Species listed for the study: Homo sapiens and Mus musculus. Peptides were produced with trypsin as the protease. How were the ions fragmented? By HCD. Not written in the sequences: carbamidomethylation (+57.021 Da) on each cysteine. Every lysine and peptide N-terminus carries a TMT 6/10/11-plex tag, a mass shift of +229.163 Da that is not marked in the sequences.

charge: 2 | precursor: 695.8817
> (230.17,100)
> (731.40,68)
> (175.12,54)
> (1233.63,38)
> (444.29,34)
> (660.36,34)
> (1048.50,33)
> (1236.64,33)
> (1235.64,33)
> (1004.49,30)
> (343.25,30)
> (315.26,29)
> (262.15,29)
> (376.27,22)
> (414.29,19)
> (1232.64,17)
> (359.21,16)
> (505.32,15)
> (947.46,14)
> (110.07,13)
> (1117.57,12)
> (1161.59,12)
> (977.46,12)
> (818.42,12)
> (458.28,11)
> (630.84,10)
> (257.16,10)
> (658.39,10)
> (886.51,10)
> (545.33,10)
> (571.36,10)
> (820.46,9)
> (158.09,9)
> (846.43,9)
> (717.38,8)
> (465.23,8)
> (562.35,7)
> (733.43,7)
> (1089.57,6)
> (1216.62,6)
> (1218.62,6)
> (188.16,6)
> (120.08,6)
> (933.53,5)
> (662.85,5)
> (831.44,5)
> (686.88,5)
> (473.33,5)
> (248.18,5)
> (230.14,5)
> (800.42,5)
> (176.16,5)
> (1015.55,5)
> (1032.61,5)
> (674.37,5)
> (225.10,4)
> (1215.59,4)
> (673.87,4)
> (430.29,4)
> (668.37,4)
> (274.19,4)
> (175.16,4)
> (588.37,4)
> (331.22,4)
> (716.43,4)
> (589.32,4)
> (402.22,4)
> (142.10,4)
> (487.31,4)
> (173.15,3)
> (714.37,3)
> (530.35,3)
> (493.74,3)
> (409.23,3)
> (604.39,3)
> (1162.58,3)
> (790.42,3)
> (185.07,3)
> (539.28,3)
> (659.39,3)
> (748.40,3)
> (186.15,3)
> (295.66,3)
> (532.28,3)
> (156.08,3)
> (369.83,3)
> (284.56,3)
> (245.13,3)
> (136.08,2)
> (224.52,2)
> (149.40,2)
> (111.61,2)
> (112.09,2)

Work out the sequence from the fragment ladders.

Converting the precursor at m/z 695.8817 (2+) to neutral mass gives 1389.749 Da.

y ladder, read from the C-terminal end, beginning with water plus a proton (19.018):
y1 175.12: +156.10 = R
y2 274.19: +99.07 = V
y4 444.29: +170.10 = maybe A + V, or G + L/I; order not shown
y(n) 731.40: +287.11 = maybe T + W; order not shown
y(n) 846.43: +115.03 = D
y(n) 977.46: +131.03 = M
y(n) 1048.50: +71.04 = A
Step from the final y ion to the whole peptide (MH+): 342.26 = L/I with the terminal +229.16

b ions, from the N-terminus, starting at a proton (1.007):
b1 343.25: +342.24 = L/I with the terminal +229.16
b2 414.29: +71.04 = A
b3 545.33: +131.04 = M
b4 660.36: +115.03 = D
b5 717.38: +57.02 = G
b6 818.42: +101.04 = T
b7 947.46: +129.04 = E
b8 1004.49: +57.03 = G
b9 1117.57: +113.08 = L/I
b10 1216.62: +99.05 = V
Last b ion to MH+ minus water: 156.13 = R

The assignment is IAMDGTEGLVR, and calculation gives its mass as 1389.749 Da. Telling L from I takes more than these masses.

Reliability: 0.99
Explained peaks:
whole tag 230.17
y7 731.40
y1 175.12
y4 444.29
b4 660.36
y10 1048.50
b8 1004.49
b1 343.25
a1 315.26
b2 414.29
b7 947.46
b9 1117.57
y9 977.46
b6 818.42
y2-NH3 257.16
b3 545.33
y1-NH3 158.09
y8 846.43
b5 717.38
b10 1216.62
p-H2O^2 686.88
b6-H2O 800.42
y2 274.19
y7-NH3 714.37
imm. R-NH3 112.09